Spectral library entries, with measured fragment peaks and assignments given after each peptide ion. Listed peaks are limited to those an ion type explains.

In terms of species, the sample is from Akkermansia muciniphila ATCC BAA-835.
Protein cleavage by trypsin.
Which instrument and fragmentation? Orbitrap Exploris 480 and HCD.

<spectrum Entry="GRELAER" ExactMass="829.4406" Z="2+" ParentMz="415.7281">
<mz_values>656.337 638.331 628.340 617.326 599.318 527.294 510.269 499.298 488.282 456.260 428.260 407.219 406.723 378.704 375.198 358.171 343.173 326.147 315.177 304.160 287.134 286.150 214.129 201.087 197.103 175.119 158.092 157.109 112.087 102.055</mz_values>
<intensity_values>0.74 0.04 0.36 0.61 0.17 0.51 0.06 0.16 0.35 0.16 0.03 0.45 0.53 0.20 0.29 0.05 0.08 0.20 0.07 0.07 0.03 0.08 0.08 0.04 0.38 1.00 0.29 0.06 0.20 0.10</intensity_values>
<assignment>"b6" "b6-H2O" "a6" "y5" "y5-H2O" "b5" "b5-NH3" "a5" "y4" "b4" "a4" "precursor-NH3++" "precursor-H2O++" "y6-NH3++" "y3" "y3-NH3" "b3" "b3-NH3" "a3" "y2" "y2-NH3" "y2-H2O" "b2" "int AE" "b2-NH3" "y1" "y1-NH3" "y1-H2O" "Imm-R-NH3" "Imm-E"</assignment>
</spectrum>
ID confidence: near certain

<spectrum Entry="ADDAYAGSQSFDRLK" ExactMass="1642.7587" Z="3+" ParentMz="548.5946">
<mz_values>1272.648 1271.636 1108.571 1091.559 1037.538 1020.513 1019.532 980.515 893.483 787.367 786.870 778.356 765.426 747.408 729.357 720.354 678.390 671.841 636.322 627.811 627.318 554.791 545.783 519.272 510.760 510.267 490.760 465.163 447.248 438.733 438.242 421.173 416.298 373.133 355.124 350.135 345.143 302.098 292.130 284.088 260.198 235.108 231.062 216.098 207.113 188.103 187.071 159.076 147.113 136.076 130.086 129.102 129.066 120.081 101.071</mz_values>
<intensity_values>0.05 0.05 0.43 0.09 0.74 0.08 0.07 0.22 0.19 0.28 0.23 0.08 0.70 0.06 0.42 0.07 0.22 0.40 0.78 0.10 0.07 0.97 0.11 0.56 0.07 0.05 0.15 0.07 0.07 0.12 0.04 0.05 0.25 0.15 0.06 0.25 0.09 1.00 0.06 0.07 0.04 0.24 0.16 0.14 0.33 0.05 0.67 0.67 0.16 0.87 0.05 0.19 0.05 0.05 0.13</intensity_values>
<assignment>"y11 isotope" "y11" "y10" "y10-NH3" "y9" "y9-NH3" "y9-H2O" "y8" "y7" "y14++ isotope" "y14++" "y14-NH3++" "y6" "y6-H2O" "y13++" "y13-H2O++" "y5" "y12++" "y11++" "y11-NH3++" "y11-H2O++" "y10++" "y10-H2O++" "y9++" "y9-NH3++" "y9-H2O++" "y8++" "int DDAY" "y7++" "y7-NH3++" "y7-H2O++" "int DAYA" "y3" "b4" "b4-H2O" "int DAY" "a4" "b3" "int YAG" "b3-H2O" "y2" "int AY" "int DD" "int SQ" "int AY-CO" "int SQ-CO" "b2" "a2" "y1" "Imm-Y" "y1-NH3" "y1-H2O" "int AG" "Imm-F" "Imm-Q"</assignment>
</spectrum>
ID confidence: near certain

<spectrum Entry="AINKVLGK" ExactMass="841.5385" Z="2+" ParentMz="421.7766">
<mz_values>771.516 658.425 641.394 639.423 544.381 526.336 455.299 416.288 413.261 386.257 342.214 329.714 321.204 204.134 186.125 185.128 157.133 147.112 130.086 129.102</mz_values>
<intensity_values>0.04 0.86 0.12 0.04 0.12 0.06 0.12 0.14 0.05 0.18 0.12 0.15 0.11 0.19 0.03 0.23 1.00 0.23 0.15 0.84</intensity_values>
<assignment>"y7" "y6" "y6-NH3" "b6" "y5" "b5" "int INKV" "y4" "precursor-NH3++" "y7++" "int NKV" "y6++" "y6-NH3++" "y2" "y2-H2O" "b2" "a2" "y1" "y1-NH3" "y1-H2O"</assignment>
</spectrum>
ID confidence: near certain

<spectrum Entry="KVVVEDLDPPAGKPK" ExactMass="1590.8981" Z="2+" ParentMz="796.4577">
<mz_values>1463.799 1364.745 1348.743 1265.672 1220.654 1166.609 1163.624 1037.565 922.539 898.488 880.477 809.451 783.463 755.463 694.424 682.875 670.378 597.372 555.349 473.185 451.266 443.214 429.283 426.308 398.314 354.214 328.188 327.240 309.229 299.245 244.165 228.171 226.156 226.118 210.161 200.176 199.145 186.124 171.149 147.113 129.102 101.108</mz_values>
<intensity_values>0.02 0.08 0.06 0.11 0.03 0.14 0.04 0.08 0.04 0.48 0.02 0.07 0.05 0.02 1.00 0.06 0.06 0.03 0.06 0.02 0.27 0.02 0.03 0.08 0.04 0.02 0.02 0.09 0.03 0.03 0.16 0.03 0.02 0.02 0.02 0.02 0.04 0.03 0.03 0.02 0.27 0.03</intensity_values>
<assignment>"y14" "y13" "b13" "y12" "b12" "y11" "b11" "y10" "y9" "b8" "b8-H2O" "y8" "b7" "a7" "y7" "y13++" "b6" "y6" "b5" "int EDLD" "int PPAGK" "int VVED" "y4" "b4" "a4" "int PAGK" "int VVE" "b3" "b3-H2O" "a3" "y2" "b2" "y2-H2O" "int PAG" "b2-H2O" "a2" "int VV" "int GK" "int VV-CO" "y1" "y1-H2O" "a1"</assignment>
</spectrum>
ID confidence: near certain

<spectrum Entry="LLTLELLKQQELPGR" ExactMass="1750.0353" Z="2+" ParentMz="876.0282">
<mz_values>1525.888 1524.877 1423.840 1422.865 1310.749 1309.784 1293.733 1292.743 1181.702 1180.732 1068.617 1052.675 955.534 938.505 867.513 867.017 827.437 819.490 810.415 809.431 778.509 762.943 754.432 753.934 712.917 712.420 699.379 683.436 682.356 665.423 655.875 655.443 591.356 570.350 552.339 542.356 478.271 469.303 457.267 442.277 441.309 423.297 356.219 344.182 329.192 328.223 312.165 310.213 243.134 232.140 227.175 215.139 199.180 197.129 187.144 175.119</mz_values>
<intensity_values>0.16 0.15 0.24 0.11 0.45 0.09 0.06 0.04 0.54 0.04 0.68 0.11 1.00 0.07 0.35 0.15 0.85 0.09 0.13 0.07 0.05 0.42 0.05 0.04 0.15 0.14 0.35 0.29 0.04 0.22 0.11 0.06 0.07 0.40 0.26 0.10 0.04 0.05 0.31 0.37 0.09 0.14 0.12 0.16 0.93 0.38 0.12 0.23 0.07 0.06 0.28 0.15 0.26 0.05 0.08 0.20</intensity_values>
<assignment>"y13 isotope" "y13" "y12" "b12" "y11" "b11" "y11-NH3" "b11-NH3" "y10" "b10" "y9" "b9" "y8" "y8-NH3" "precursor-NH3++" "precursor-H2O++" "y7" "y14++" "y7-NH3" "y7-H2O" "b7-H2O" "y13++" "y13-NH3++" "y13-H2O++" "y12++ isotope" "y12++" "y6" "b6" "y6-NH3" "b6-H2O" "y11++" "a6" "y10++" "b5" "b5-H2O" "a5" "y8++" "int LELL" "int LTLE" "y4" "b4" "b4-H2O" "int LEL" "int TLE" "y3" "b3" "y3-NH3" "b3-H2O" "int LE" "y2" "b2" "int LT" "a2" "int LT-H2O" "int LT-CO" "y1"</assignment>
</spectrum>
ID confidence: near certain

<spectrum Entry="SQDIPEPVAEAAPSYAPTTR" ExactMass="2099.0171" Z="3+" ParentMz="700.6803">
<mz_values>1163.577 1034.533 963.498 892.454 795.397 708.367 623.303 545.304 474.266 446.730 444.210 423.223 416.214 397.209 331.124 216.098 175.119 136.076 102.055</mz_values>
<intensity_values>0.07 0.07 0.17 1.00 0.15 0.15 0.15 0.12 0.13 0.24 0.19 0.09 0.10 0.09 0.43 0.20 0.44 0.16 0.07</intensity_values>
<assignment>"y11" "y10" "y9" "y8" "y7" "y6" "int PEPVAE" "y5" "y4" "y8++" "b4" "int PEPV" "a4" "int EPVA" "b3" "b2" "y1" "Imm-Y" "Imm-E"</assignment>
</spectrum>
ID confidence: near certain